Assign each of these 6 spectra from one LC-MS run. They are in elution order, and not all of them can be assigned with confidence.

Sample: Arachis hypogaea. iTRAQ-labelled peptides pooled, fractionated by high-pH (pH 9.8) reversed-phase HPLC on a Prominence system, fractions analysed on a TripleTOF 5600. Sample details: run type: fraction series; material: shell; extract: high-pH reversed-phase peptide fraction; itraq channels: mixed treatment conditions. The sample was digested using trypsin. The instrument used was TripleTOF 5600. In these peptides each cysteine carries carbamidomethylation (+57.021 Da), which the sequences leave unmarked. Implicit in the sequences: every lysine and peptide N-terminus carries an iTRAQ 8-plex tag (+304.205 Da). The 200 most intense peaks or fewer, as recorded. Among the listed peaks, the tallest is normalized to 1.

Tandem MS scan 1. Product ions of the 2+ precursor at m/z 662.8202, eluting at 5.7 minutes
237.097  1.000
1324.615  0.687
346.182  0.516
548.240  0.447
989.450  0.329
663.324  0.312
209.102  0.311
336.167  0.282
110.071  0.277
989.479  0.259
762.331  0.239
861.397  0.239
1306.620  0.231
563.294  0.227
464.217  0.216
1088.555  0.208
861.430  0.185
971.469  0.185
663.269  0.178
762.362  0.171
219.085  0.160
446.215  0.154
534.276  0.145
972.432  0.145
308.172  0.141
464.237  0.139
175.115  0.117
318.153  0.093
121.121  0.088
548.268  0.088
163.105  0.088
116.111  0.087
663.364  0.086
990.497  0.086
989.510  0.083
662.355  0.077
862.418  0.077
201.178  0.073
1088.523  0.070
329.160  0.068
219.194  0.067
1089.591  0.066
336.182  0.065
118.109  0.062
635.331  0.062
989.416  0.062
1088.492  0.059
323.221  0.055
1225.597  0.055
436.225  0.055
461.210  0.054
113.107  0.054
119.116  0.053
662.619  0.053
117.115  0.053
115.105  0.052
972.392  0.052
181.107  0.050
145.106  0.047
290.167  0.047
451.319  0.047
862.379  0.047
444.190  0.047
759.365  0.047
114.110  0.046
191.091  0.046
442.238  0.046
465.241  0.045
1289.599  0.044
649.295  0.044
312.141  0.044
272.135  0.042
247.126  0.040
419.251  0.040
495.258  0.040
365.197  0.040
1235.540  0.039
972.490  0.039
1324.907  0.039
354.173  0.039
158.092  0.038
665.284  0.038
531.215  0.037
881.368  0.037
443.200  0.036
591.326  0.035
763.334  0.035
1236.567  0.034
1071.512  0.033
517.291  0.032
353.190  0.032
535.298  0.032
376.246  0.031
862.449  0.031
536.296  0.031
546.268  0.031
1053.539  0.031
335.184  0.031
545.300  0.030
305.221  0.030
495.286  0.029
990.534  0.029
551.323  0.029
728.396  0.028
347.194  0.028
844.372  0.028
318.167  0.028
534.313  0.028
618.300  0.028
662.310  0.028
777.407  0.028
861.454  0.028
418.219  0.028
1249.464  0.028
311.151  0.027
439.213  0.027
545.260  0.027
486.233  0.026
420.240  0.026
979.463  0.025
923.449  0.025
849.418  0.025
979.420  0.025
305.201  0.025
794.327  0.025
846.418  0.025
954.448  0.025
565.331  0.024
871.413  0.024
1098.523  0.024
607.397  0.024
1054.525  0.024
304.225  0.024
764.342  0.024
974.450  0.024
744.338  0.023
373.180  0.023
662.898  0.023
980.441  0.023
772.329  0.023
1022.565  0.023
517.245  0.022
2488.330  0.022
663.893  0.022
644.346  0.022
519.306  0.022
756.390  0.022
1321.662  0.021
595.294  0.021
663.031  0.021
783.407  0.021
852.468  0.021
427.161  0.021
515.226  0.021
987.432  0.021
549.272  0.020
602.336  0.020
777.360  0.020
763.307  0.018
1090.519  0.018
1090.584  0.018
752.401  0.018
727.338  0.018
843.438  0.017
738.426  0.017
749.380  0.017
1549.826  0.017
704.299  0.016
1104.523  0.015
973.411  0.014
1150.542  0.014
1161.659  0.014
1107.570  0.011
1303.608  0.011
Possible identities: not identified
Observed mass: 1323.626 Da

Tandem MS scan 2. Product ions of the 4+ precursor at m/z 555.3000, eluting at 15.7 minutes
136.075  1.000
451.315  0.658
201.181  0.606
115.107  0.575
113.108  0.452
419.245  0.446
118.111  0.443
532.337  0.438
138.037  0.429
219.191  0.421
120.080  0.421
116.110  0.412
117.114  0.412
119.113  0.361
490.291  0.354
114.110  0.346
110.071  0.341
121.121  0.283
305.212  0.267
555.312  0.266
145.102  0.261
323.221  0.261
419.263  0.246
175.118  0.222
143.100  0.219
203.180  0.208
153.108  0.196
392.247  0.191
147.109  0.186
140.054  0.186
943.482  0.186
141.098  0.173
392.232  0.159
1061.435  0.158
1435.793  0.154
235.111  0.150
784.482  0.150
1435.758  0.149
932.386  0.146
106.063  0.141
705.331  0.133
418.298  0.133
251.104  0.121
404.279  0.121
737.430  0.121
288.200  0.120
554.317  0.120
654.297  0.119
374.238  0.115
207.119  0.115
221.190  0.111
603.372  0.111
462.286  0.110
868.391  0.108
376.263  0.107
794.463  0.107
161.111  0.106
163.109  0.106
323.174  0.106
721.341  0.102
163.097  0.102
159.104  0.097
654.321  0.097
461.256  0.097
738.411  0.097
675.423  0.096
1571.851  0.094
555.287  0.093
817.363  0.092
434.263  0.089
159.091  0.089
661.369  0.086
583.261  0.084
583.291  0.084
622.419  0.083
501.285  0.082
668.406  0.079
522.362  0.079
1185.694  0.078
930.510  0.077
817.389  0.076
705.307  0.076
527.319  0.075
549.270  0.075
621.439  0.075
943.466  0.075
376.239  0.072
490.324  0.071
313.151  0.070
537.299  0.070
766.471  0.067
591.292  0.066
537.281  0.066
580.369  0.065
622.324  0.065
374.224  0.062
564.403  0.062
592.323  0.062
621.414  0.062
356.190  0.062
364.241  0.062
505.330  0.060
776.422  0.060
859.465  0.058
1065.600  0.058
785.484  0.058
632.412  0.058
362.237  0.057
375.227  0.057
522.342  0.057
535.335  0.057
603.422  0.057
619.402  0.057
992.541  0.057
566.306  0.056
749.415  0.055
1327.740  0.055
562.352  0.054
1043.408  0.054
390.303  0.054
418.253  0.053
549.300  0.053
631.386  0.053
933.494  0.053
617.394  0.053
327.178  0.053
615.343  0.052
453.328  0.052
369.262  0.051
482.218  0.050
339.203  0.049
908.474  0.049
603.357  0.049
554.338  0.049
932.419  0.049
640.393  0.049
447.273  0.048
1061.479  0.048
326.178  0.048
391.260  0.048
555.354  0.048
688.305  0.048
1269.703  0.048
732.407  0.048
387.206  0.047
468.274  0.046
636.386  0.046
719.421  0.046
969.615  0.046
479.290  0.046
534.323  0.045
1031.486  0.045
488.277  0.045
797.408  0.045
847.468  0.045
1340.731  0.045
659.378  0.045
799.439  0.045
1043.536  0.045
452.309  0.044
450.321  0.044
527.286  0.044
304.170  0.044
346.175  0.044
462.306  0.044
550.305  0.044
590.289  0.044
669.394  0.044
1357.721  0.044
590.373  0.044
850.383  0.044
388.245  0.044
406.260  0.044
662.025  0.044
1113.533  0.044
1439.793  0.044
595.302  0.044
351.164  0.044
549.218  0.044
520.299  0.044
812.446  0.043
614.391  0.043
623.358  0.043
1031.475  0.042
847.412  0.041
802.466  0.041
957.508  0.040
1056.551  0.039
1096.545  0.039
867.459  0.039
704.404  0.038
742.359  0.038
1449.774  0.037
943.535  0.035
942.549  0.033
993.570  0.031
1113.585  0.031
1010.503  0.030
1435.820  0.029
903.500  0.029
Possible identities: no confident match
Observed mass: 2217.171 Da

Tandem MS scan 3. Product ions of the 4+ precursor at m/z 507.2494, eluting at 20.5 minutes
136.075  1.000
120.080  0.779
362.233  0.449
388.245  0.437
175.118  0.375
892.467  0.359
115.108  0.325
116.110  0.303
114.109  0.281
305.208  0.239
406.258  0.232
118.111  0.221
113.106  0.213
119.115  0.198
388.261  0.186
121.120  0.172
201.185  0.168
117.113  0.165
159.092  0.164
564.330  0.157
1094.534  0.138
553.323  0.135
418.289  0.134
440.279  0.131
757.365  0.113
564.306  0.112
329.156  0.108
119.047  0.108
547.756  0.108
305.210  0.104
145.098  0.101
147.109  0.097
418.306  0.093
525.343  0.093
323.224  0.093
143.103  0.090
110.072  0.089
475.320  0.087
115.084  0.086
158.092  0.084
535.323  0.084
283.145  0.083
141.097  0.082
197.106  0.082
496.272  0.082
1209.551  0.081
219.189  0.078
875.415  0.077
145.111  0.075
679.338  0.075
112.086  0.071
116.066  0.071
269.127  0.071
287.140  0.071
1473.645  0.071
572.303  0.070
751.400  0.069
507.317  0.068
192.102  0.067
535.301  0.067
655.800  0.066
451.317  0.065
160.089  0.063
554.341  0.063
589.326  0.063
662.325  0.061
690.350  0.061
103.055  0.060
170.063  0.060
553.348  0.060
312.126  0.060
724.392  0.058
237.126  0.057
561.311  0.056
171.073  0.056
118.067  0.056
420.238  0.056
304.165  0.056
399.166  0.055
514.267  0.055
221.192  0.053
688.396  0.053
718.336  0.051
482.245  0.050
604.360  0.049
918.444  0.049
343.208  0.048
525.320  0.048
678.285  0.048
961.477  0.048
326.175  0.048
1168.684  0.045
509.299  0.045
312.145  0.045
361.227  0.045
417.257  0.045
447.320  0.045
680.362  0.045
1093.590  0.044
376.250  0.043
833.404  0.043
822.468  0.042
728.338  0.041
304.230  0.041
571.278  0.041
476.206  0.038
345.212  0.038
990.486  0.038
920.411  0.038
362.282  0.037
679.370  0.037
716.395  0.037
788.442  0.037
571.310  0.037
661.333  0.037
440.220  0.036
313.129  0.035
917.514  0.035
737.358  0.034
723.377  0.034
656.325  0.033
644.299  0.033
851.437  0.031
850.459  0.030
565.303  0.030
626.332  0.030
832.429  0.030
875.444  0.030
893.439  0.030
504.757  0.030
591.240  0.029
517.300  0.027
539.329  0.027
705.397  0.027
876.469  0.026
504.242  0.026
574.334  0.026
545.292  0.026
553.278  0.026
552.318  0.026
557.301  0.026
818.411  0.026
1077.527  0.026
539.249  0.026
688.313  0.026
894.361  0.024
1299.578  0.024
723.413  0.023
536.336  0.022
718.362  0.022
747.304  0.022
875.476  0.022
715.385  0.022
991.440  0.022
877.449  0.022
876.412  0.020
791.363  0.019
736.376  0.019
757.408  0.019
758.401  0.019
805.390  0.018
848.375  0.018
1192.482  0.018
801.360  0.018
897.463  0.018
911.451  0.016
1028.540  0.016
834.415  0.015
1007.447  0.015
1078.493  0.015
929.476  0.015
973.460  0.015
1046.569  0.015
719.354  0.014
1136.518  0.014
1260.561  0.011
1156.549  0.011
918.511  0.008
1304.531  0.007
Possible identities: unknown
Observed mass: 2024.968 Da

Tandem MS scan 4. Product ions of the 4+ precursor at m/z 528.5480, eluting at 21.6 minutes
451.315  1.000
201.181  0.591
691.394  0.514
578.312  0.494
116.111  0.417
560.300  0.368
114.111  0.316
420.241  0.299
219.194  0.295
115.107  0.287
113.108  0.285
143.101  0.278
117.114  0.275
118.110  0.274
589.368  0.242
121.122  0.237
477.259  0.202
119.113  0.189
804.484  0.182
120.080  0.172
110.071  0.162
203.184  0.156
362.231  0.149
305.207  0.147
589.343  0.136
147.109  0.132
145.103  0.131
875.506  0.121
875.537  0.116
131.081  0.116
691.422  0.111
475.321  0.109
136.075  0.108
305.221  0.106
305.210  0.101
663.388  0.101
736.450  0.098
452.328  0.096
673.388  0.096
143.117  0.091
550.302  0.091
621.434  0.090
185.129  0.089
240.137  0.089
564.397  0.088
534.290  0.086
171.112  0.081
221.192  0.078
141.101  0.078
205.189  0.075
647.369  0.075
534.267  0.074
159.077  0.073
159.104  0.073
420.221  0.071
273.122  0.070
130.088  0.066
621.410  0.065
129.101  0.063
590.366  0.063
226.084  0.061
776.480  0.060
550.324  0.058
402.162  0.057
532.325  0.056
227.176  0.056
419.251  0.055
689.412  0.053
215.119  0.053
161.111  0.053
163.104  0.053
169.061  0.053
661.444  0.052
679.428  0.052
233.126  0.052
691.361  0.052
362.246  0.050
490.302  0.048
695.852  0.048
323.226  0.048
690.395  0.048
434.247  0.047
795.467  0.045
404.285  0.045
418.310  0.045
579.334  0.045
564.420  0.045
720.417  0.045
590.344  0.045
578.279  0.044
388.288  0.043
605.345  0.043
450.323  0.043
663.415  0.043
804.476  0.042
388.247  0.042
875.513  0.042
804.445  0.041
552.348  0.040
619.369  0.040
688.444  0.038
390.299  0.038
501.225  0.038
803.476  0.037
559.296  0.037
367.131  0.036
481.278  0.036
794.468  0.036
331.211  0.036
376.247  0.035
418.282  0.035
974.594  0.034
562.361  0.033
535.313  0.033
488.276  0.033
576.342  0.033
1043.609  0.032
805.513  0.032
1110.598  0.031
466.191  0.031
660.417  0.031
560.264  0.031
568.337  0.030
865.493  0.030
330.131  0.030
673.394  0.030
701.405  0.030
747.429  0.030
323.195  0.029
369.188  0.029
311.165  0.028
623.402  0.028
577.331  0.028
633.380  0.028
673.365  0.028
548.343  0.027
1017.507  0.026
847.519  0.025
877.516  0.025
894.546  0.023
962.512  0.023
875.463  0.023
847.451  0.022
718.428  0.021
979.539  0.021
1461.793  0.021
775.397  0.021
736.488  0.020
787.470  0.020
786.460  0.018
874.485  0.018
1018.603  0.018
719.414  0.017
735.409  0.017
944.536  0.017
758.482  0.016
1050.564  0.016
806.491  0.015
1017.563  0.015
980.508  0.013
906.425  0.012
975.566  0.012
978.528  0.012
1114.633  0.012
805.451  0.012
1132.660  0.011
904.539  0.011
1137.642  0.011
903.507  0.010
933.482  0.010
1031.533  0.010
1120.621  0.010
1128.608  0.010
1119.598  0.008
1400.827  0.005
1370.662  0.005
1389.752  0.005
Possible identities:
  GRNIRSGSNADDIK: 0.40
  other: 0.60
Observed mass: 2110.163 Da
Identified fragments:
451.315	y1
564.397	y2
679.428	y3
865.493	y5
979.539	y6
875.463	y13²⁺
362.231	b1
331.211	y3-H2O²⁺
962.512	y6-NH3
1461.793	y11-H2O
1114.633	b8-H2O
305.210	whole tag
113.108	reporter ion
114.111	reporter ion
115.107	reporter ion
116.111	reporter ion
117.114	reporter ion
118.110	reporter ion
119.113	reporter ion
121.122	reporter ion

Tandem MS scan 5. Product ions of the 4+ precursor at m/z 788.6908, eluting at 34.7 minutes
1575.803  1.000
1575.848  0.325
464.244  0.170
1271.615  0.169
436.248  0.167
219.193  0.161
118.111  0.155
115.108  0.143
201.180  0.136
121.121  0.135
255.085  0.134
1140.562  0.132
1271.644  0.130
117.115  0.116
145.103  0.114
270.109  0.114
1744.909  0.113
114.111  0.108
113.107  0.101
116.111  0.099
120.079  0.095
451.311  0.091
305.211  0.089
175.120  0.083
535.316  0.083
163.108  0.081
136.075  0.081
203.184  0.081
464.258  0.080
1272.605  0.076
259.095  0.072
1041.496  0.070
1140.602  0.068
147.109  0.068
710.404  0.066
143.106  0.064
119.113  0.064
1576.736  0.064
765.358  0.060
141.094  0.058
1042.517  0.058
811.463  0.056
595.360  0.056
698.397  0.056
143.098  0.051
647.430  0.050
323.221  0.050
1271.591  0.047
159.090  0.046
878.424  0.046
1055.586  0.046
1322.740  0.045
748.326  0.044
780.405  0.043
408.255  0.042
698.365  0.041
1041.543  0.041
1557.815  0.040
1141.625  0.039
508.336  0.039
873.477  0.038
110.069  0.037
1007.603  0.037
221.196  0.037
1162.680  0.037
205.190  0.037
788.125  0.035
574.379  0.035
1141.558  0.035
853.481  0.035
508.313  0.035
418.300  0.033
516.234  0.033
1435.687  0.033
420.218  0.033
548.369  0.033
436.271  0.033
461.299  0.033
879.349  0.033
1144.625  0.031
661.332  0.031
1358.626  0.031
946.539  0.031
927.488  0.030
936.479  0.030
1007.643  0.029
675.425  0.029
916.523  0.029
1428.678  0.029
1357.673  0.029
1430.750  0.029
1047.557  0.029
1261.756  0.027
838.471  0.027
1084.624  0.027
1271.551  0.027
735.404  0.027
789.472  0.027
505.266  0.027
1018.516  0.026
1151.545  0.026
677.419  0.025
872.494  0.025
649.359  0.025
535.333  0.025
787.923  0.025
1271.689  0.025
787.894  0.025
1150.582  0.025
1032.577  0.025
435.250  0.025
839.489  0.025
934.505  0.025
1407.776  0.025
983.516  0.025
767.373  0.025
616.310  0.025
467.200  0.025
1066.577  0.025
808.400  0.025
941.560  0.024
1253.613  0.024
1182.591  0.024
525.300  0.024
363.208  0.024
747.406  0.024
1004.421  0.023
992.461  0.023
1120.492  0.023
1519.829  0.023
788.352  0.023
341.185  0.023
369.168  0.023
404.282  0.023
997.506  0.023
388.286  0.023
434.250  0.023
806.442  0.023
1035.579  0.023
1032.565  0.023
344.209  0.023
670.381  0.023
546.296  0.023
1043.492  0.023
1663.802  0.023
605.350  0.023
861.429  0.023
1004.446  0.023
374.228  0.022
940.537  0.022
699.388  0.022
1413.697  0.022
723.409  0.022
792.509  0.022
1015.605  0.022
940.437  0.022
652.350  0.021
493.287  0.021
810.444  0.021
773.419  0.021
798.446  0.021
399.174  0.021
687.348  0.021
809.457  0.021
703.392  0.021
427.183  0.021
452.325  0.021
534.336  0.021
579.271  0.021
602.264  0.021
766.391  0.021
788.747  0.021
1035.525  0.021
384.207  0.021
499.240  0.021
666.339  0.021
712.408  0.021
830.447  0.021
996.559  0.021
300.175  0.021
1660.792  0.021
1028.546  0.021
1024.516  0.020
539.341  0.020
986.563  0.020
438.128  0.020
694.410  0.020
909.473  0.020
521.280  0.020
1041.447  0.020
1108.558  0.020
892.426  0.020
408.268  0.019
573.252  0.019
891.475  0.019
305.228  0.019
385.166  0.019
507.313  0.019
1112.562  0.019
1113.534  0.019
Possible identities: unknown
Observed mass: 3150.734 Da
Part of the spectrum fits: MVYIWDTTSR (2+, m/z 788.41): y1 175.120, y4 464.244, y5 579.271, y6 765.358, b4 811.463, y8 1041.496, y9 1140.562

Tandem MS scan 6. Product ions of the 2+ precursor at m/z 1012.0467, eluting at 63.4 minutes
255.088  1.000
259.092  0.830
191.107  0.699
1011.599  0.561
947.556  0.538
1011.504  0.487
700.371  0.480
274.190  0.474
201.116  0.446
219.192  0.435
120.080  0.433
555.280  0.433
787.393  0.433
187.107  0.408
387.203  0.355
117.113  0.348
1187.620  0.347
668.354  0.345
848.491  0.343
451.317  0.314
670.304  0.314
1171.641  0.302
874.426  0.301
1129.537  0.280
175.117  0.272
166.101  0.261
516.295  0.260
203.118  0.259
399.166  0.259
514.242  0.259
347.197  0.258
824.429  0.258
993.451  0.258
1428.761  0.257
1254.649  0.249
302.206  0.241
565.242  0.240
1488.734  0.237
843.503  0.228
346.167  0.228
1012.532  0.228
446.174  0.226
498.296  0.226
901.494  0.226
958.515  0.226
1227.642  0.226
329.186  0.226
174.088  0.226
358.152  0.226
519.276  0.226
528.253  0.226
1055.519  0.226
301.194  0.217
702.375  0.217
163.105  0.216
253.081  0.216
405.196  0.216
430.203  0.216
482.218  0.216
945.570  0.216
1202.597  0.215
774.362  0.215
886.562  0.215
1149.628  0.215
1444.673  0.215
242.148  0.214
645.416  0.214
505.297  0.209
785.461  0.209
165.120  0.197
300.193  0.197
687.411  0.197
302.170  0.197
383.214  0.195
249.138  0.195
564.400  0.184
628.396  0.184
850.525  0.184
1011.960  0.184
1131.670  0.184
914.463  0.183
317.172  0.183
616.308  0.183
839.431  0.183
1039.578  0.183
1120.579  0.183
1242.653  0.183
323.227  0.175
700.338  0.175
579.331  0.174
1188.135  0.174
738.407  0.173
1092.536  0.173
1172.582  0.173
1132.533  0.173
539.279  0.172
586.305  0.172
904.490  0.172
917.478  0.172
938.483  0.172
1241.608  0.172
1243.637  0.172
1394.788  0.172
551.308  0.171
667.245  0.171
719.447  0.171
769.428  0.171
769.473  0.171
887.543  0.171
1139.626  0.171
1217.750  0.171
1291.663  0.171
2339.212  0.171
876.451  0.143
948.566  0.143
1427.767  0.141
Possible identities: no confident match
Observed mass: 2022.079 Da